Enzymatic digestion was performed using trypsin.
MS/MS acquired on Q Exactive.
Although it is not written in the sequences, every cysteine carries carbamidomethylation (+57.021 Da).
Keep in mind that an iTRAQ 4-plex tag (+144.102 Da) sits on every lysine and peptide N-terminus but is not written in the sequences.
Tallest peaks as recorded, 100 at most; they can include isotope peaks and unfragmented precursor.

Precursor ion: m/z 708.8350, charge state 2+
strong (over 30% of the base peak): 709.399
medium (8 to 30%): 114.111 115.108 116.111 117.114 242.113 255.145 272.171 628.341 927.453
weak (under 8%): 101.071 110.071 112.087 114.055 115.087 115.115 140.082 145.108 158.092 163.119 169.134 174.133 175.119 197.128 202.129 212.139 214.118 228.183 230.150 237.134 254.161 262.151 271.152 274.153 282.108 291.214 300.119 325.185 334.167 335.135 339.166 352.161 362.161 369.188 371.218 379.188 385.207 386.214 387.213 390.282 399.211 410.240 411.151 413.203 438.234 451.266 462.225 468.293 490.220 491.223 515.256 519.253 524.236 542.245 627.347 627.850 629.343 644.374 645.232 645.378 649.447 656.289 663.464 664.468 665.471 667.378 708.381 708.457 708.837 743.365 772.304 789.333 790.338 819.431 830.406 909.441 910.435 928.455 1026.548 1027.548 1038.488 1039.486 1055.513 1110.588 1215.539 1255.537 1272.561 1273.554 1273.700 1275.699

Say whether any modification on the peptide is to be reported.
No reportable modification.

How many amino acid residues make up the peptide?
11 residues long.

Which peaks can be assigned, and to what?
175.119 y(1) +R, 272.171 y(2) +P, 386.214 y(3) +N, 515.256 y(4) +E, 628.341 y(5) +I, 743.365 y(6) +D, 830.406 y(7) +S, 927.453 y(8) +P, 1055.513 y(9) +Q, 1215.539 y(10) +C, 202.129 b(1) +G, 362.161 b(2) +C, 490.220 b(3) +Q, 789.333 b(6) +PSD, 158.092 y(1)-17, 254.161 y(2)-18, 255.145 y(2)-17, 369.188 y(3)-17, 909.441 y(8)-18, 1038.488 y(9)-17, 519.253 y(9)-18^2+, 656.289 b(5)-18, 772.304 b(6)-17, 174.133 a(1), 334.167 a(2), 462.225 a(3), 708.837 p^2+, 282.108 int(PSD-18), 300.119 int(PSD), 413.203 int(PSDI), 542.245 int(PSDIE), 101.071 imm(Q), 112.087 imm(R-17), 145.108 cleaved tag, 114.111 reporter ion, 115.108 reporter ion, 115.115 reporter ion, 116.111 reporter ion, 117.114 reporter ion, 491.223 b(3) 13C, 629.343 y(5) 13C, 790.338 b(6) 13C, 928.455 y(8) 13C, 1039.486 y(9)-17 13C

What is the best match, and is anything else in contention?
GCQPSDIENPR
Match confidence: 99%
Runners-up: n/a

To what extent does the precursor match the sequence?
Theoretical m/z 708.8365; mass error -2.2 ppm.

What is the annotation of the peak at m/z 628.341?
mz=628.341; ion=y(5); description=the last 5 residues (IENPR), charge 1+

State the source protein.
Integrin beta-1 (Itgb1, P09055), residues 74 to 84.